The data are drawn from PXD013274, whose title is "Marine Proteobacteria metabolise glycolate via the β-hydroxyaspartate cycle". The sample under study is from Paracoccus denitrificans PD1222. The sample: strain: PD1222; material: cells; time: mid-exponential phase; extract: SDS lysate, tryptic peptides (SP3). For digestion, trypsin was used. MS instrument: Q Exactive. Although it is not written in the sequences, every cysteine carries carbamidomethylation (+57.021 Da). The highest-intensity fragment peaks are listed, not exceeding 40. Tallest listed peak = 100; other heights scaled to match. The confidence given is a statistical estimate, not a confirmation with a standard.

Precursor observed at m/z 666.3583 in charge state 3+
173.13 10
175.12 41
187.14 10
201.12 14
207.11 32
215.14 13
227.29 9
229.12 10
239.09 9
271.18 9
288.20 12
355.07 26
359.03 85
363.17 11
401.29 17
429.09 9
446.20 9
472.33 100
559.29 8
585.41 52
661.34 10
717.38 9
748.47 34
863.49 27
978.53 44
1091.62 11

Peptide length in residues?
A total of 17 residues.

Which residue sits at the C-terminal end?
R (arginine).

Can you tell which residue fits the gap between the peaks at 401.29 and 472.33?
The difference is 71.04, which corresponds to alanine (A), residue mass 71.04.

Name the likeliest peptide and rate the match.
AYQTLTVEIDDYIALIR (confidence 0.99)

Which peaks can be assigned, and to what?
* 173.13 = int(TV-CO)
* 175.12 = y1
* 187.14 = int(TL-CO)
* 201.12 = int(TV)
* 207.11 = a2
* 215.14 = int(TL)
* 229.12 = int(VE)
* 271.18 = y2-NH3
* 288.20 = y2
* 363.17 = b3
* 401.29 = y3
* 446.20 = b4-H2O
* 472.33 = y4
* 559.29 = b5-H2O
* 585.41 = y5
* 748.47 = y6
* 863.49 = y7
* 978.53 = y8
* 1091.62 = y9